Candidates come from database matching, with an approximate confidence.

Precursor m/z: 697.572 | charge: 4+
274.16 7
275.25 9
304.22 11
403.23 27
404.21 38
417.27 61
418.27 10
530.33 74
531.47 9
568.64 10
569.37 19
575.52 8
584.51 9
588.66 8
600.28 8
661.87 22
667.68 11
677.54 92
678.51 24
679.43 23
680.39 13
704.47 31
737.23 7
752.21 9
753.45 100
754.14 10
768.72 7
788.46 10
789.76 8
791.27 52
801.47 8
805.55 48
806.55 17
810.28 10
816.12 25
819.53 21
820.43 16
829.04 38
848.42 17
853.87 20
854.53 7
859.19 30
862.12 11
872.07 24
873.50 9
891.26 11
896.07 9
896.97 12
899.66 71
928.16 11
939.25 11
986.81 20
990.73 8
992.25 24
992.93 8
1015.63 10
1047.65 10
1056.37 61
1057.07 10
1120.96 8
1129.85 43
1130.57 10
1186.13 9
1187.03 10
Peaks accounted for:
| m/z | ion |
|---|---|
| 304.22 | y2 |
| 403.23 | y6(2+) |
| 417.27 | y3 |
| 418.27 | y3 13C |
| 530.33 | y4 |
| 531.47 | y4 13C |
| 677.54 | y5 |
| 678.51 | y5 13C |
| 788.46 | y6-17 or a7 |
| 805.55 | y6 |
| 806.55 | y6 13C |
| 819.53 | b14(2+) |
| 853.87 | y21(3+) |
| 873.50 | b8 |
| 896.97 | y22(3+) |
| 899.66 | b15(2+) |
| 928.16 | b16(2+) |
| 986.81 | y16(2+) |
| 990.73 | y8 |
| 992.25 | b17(2+) |
| 1056.37 | b18(2+) |
| 1129.85 | b19(2+) |
| 1186.13 | b20(2+) |
Leading candidate: VEC[+57.0215]GAWIGYEHTSFC[+57.0215]GQQFILER - secure
Backbone bonds with an ion: 12 of 22 | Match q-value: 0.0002 | Protein match: Beta-crystallin A3 (Cryba1, P14881) | Taxon: Rattus norvegicus | Measured neutral mass: 2786.259 Da | Residues whose order the peaks leave open: C3-I7, Y9-F14, E22-R23

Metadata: Sample species: Rattus norvegicus. The sample: strain: Brown Norway; material: retina. Peptides were produced with trypsin as the protease. Tandem mass spectra were obtained on LTQ Orbitrap Velos. The fragment scans are low resolution (about ±0.5 m/z).